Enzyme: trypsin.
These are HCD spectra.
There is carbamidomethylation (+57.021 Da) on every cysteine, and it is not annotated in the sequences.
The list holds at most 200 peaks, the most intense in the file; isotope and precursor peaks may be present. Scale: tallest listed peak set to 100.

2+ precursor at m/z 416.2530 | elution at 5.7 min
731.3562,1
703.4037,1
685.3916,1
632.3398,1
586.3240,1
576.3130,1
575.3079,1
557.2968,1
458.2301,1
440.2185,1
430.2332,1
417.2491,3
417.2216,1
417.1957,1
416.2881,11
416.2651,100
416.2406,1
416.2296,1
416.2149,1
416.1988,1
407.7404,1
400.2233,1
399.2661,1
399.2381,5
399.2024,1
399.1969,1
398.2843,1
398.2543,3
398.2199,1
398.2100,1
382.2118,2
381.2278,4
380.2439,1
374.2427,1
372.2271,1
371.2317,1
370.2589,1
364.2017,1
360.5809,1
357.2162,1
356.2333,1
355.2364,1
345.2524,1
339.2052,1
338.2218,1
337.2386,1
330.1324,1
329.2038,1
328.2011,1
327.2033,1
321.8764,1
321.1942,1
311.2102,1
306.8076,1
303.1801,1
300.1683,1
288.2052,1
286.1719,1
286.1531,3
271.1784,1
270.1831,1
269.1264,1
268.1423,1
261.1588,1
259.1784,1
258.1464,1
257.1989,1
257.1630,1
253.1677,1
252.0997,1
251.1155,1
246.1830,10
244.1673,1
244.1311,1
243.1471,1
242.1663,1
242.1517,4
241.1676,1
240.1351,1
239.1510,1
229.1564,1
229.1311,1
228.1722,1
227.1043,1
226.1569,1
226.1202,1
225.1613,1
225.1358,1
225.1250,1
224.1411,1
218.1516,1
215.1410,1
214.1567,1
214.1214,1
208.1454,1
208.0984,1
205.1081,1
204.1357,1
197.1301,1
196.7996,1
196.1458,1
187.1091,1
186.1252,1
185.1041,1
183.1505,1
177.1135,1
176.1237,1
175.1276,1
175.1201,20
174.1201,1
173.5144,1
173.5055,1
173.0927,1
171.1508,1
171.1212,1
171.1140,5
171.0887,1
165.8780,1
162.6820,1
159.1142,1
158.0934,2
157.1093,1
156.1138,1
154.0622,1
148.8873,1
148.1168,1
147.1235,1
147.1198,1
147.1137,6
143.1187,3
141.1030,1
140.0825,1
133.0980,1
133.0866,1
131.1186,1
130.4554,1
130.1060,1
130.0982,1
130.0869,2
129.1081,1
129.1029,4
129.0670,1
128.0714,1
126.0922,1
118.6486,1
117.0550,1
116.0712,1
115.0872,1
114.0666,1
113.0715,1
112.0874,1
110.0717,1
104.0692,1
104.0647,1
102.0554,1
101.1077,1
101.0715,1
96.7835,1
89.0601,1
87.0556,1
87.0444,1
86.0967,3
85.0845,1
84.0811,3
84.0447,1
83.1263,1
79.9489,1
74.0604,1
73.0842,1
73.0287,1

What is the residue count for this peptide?
Number of residues: 7.

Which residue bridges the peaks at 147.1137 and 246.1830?
The interval measures 99.0693 and matches valine (V), residue mass 99.0684.

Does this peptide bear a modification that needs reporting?
Nope.

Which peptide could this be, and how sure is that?
KKDDVVK
P(correct): 99%
Alternatives: none

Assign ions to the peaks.
mz,ion
246.1830,y2
147.1137,y1
129.1029,y1-H2O
84.0811,K-NH3 immonium
130.0869,y1-NH3
228.1722,y2-H2O
345.2524,y3
703.4037,y6
407.7404,precursor-NH3 2+
575.3079,y5
101.1077,a1
586.3240,b5
229.1564,y2-NH3
685.3916,b6
148.1168,y1 isotope
257.1989,b2
557.2968,y5-H2O
244.1311,b4 2+
85.0845,K-NH3 immonium isotope
372.2271,b3
576.3130,y5 isotope

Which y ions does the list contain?
y1, y2, y3, y5 and y6.

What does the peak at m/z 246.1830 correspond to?
m/z 246.1830, ion y2, the last 2 residues (VK), charge 1+.

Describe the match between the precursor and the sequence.
Error in ppm: +6.3 (calculated m/z 416.2504).